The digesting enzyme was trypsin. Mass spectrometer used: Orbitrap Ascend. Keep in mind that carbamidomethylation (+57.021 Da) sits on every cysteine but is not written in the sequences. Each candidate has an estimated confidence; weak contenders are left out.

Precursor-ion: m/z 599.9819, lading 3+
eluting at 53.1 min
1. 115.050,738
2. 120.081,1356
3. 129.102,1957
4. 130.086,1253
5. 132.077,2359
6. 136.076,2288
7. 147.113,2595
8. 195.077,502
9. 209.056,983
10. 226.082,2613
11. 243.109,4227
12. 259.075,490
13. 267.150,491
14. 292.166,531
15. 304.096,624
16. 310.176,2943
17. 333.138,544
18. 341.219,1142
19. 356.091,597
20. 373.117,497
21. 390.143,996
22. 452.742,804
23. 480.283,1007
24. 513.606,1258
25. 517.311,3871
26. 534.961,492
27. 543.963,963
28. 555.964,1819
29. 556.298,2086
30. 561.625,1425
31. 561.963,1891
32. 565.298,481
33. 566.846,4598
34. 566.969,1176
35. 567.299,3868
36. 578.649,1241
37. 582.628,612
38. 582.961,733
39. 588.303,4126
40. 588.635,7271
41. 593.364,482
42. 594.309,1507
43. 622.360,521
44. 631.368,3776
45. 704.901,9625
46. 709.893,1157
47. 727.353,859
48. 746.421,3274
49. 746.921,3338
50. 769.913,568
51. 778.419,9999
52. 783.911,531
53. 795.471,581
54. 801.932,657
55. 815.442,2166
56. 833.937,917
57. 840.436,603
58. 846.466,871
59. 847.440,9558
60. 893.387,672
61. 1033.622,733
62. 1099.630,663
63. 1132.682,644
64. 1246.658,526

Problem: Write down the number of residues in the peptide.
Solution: The peptide is 15 residues long.

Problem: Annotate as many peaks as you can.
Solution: y1+ (147.113); y2+ (310.176); y4+ (480.283); y5+ (593.364); y9+ (1033.622); y9++ (517.311); y10+ (1132.682); y10++ (566.846); y11++ (631.368); y12++ (704.901); y13++ (778.419); b2+ (243.109); b3+ (390.143); y1-H2O+ (129.102); y1-NH3+ (130.086); y2-H2O+ (292.166); y11-H2O++ (622.360); y13-CH4SO++ (746.421); y13-NH3++ (769.913); y14-NH3++ (833.937); b2-NH3+ (226.082); b3-NH3+ (373.117); p-CH4SO+++ (578.649); p-NH3+++ (594.309); imm(F) (120.081); imm(Y) (136.076); y13-CH4SO++ iso1 (746.921)

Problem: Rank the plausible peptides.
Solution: {"NQM[Oxidation]FEVGNRLLGIYK": "firm, 99%"}

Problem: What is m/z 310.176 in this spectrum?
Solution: m/z 310.176 represents y2+, namely the last 2 residues (YK), charge 1+.